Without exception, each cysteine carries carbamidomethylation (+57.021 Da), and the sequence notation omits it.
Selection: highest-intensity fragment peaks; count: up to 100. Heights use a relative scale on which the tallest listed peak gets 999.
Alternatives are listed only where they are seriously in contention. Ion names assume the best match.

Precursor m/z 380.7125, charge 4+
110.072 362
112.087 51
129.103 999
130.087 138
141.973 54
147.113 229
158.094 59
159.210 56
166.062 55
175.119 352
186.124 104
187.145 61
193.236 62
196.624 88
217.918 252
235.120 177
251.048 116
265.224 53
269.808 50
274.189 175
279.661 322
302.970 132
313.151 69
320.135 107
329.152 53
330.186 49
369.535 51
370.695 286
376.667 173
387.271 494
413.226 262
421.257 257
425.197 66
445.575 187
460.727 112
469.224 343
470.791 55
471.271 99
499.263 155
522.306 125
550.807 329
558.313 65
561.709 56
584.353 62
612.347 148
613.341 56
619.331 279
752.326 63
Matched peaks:
110.072  H immonium
112.087  R-NH3 immonium
158.094  y1-NH3
175.119  y1
186.124  b2
274.189  y2
313.151  b8³⁺
387.271  y3
413.226  y10³⁺
445.575  y11³⁺
469.224  b8²⁺
470.791  y8²⁺
550.807  y9²⁺
619.331  y10²⁺
752.326  PHCSRN internal
Peptide matches:
1. GKPHCSRNPVLVR	0.99
Molecular formula: C64H110N24O17S | Precursor mass error: +0.5 ppm | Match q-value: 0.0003 | Measured neutral mass: 1518.821 Da | Order not shown by the fragments: G1-K2, S6-N8, P9-V10

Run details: Source species: Homo sapiens. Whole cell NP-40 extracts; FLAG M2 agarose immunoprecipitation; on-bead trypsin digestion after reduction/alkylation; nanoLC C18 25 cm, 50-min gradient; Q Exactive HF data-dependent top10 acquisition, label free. The sample: strain: HEK293; material: cells; extract: FLAG immunoprecipitation. The digesting enzyme was trypsin. Instrument: Q Exactive HF; fragmentation: HCD.